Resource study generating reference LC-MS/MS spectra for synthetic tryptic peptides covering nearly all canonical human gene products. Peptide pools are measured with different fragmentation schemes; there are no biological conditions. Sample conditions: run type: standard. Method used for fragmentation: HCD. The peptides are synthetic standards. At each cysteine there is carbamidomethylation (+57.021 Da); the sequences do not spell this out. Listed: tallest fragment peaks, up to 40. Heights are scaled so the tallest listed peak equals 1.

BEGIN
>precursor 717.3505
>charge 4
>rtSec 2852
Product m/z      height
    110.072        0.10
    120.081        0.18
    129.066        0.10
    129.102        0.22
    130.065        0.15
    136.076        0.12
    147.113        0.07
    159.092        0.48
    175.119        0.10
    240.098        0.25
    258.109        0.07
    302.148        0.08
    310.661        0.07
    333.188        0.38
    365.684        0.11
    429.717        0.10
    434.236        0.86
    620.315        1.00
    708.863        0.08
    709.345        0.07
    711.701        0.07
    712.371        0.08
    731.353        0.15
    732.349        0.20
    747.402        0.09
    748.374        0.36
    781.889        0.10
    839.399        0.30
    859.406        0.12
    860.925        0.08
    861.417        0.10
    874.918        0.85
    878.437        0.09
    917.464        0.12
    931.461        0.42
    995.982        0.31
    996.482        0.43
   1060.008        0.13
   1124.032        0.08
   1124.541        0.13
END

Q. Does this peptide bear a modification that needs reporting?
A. None.

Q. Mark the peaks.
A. 110.072 imm H | 120.081 imm F | 136.076 imm Y | 159.092 imm W | 175.119 y1 | 240.098 EQ-18 internal | 258.109 EQ internal | 302.148 y5-17^2 | 310.661 y5^2 | 333.188 y3 | 365.684 y6-18^2 | 429.717 y7-18^2 | 434.236 y4 | 620.315 y5 | 731.353 y6-17 | 732.349 b12^2 | 748.374 y6 | 781.889 b13^2 | 839.399 b14^2 | 859.406 y7-17 | 861.417 b7-17 | 874.918 b15^2 | 878.437 b7 | 931.461 b16^2 | 995.982 b17^2 | 996.482 b17^2+i | 1060.008 b18^2 | 1124.032 b19^2 | 1124.541 b19^2+i

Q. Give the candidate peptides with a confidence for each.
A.
1) KLAYSWEFTEAHVDAIEQQWTGTR - very strong

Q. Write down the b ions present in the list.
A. b7, b12, b13, b14, b15, b16, b17, b18 and b19.

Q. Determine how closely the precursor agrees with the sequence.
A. Calculated m/z 717.3503 implies an error of +0.2 ppm.